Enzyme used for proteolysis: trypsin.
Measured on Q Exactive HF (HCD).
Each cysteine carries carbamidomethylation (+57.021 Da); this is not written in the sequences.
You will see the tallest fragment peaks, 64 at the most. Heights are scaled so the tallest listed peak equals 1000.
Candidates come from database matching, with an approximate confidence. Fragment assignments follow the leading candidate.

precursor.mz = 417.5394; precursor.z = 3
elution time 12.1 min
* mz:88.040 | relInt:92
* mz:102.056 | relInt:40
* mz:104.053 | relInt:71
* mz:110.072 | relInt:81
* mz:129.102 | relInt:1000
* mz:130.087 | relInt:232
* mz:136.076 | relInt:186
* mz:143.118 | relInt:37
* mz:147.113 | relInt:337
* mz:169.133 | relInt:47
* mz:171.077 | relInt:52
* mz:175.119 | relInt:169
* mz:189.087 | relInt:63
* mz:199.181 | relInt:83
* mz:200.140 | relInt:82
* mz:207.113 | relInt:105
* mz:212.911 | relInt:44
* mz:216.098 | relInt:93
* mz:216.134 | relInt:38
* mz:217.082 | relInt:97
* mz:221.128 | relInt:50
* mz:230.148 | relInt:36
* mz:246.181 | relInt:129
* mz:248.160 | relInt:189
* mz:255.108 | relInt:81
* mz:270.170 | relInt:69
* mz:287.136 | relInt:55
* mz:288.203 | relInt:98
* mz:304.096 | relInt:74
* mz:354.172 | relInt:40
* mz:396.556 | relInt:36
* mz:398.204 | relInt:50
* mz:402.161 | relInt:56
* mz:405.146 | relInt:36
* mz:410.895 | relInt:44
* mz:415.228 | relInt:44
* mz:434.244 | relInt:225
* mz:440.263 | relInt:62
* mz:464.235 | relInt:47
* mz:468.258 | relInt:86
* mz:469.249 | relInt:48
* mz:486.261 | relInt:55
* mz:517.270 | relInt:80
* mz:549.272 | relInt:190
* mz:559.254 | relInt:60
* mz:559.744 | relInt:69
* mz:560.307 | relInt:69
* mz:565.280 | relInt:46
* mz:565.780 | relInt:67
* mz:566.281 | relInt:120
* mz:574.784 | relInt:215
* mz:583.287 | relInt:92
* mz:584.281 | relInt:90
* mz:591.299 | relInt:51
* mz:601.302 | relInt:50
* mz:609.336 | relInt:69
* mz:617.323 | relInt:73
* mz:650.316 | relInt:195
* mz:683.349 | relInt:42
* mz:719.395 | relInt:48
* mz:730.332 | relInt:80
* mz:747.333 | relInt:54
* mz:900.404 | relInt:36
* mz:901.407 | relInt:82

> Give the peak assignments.
88.040 imm(D); 104.053 imm(M); 129.102 y1-H2O; 130.087 y1-NH3; 147.113 y1; 200.140 b2; 246.181 y2; 287.136 internal-TNA; 304.096 internal-DGM; 398.204 b4-NH3; 402.161 internal-TNAD; 405.146 internal-TDGM; 415.228 b4; 434.244 y4; 468.258 b5-H2O; 469.249 b5-NH3; 486.261 b5; 549.272 y5; 583.287 b6-H2O; 601.302 b6; 650.316 y6; 747.333 y7-H2O

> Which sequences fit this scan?
AKTNADTDGMVK
Estimated confidence: 99%

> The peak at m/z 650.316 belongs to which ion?
m/z 650.316 is due to y6, that is, the last 6 residues (TDGMVK), charge 1+.

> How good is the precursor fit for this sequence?
A theoretical m/z of 417.5397 puts the error at -0.7 ppm.

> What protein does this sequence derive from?
Dihydrolipoyl dehydrogenase, mitochondrial (Dld, O08749), residues 429 to 440.

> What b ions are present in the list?
b2, b4, b5 and b6.